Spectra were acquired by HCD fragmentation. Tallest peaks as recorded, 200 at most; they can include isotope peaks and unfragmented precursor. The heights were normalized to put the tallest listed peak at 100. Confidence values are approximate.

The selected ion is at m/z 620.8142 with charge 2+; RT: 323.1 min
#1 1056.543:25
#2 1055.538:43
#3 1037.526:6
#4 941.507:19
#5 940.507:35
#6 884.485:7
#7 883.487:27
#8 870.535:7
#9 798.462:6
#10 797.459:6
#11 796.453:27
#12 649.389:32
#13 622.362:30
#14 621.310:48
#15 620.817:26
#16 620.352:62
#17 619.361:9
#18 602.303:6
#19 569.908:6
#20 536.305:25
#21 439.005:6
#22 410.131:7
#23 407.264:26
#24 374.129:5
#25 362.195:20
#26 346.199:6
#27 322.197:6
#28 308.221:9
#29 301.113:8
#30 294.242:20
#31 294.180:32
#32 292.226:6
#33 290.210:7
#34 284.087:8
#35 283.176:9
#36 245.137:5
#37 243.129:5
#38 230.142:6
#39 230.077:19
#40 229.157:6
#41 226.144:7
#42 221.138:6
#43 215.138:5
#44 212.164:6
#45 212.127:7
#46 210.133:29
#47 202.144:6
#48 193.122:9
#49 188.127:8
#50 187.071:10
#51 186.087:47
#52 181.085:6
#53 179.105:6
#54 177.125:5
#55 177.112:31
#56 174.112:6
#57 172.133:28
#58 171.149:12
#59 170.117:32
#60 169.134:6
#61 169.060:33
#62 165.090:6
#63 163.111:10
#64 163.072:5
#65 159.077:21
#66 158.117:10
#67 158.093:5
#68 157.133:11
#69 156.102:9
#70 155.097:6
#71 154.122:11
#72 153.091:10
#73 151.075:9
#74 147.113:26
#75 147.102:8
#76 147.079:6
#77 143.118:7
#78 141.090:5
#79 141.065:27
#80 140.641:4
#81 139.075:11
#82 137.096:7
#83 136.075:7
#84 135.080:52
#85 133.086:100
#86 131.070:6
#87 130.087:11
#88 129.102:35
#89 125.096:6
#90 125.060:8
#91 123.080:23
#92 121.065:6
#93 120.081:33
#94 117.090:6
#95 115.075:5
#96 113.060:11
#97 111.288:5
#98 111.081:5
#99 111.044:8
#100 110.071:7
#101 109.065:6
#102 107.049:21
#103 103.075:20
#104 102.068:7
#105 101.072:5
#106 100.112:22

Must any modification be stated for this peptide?
Modifications to report: none.

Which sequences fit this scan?
ANDGSFLELFK, firm, 99%

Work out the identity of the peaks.
120.081 (immonium F), 129.102 (y1-H2O), 130.087 (y1-NH3), 147.113 (y1), 158.093 (a2), 169.060 (b2-NH3), 186.087 (b2), 284.087 (b3-NH3), 294.180 (y2), 301.113 (b3), 374.129 (int NDGS), 407.264 (y3), 536.305 (y4), 620.817 (precursor^2), 649.389 (y5), 796.453 (y6), 797.459 (y6 13C), 883.487 (y7), 884.485 (y7 13C), 940.507 (y8), 941.507 (y8 13C), 1037.526 (y9-H2O), 1055.538 (y9), 1056.543 (y9 13C)